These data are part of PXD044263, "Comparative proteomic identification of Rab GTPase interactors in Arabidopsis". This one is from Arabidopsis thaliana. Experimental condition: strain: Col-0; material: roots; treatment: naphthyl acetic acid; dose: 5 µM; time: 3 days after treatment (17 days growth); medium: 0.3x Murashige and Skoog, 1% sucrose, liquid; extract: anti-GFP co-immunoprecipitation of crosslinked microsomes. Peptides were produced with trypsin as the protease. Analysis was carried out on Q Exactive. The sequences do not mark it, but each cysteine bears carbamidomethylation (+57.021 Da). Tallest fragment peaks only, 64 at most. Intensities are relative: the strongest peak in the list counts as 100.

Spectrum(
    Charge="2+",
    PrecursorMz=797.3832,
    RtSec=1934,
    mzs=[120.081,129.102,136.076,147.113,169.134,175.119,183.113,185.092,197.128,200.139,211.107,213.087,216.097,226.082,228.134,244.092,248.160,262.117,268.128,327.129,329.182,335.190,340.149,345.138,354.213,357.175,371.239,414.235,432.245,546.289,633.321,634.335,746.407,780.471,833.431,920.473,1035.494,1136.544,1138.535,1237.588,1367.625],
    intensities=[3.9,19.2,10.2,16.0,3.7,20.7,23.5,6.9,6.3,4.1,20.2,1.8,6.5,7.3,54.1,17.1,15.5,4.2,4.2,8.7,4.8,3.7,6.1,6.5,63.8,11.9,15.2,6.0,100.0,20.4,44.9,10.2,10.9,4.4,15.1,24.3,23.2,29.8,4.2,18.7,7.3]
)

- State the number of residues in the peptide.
  15 residues long.

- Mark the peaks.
  147.113 y1 | 248.160 y2 | 335.190 y3 | 432.245 y4 | 546.289 y5 | 633.321 y6 | 746.407 y7 | 833.431 y8 | 920.473 y9 | 1035.494 y10 | 1136.544 y11 | 1237.588 y12 | 228.134 b2 | 357.175 b3 | 129.102 y1-H2O | 414.235 y4-H2O | 211.107 b2-NH3 | 340.149 b3-NH3 | 200.139 a2 | 329.182 a3 | 185.092 int(PS) | 216.097 int(NE-CO) | 226.082 int(NE-H2O) | 244.092 int(NE) | 327.129 int(NET-H2O) | 345.138 int(NET)

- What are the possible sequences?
  LNETTDSSISNPSTK
Certainty: secure
Could also be: n/a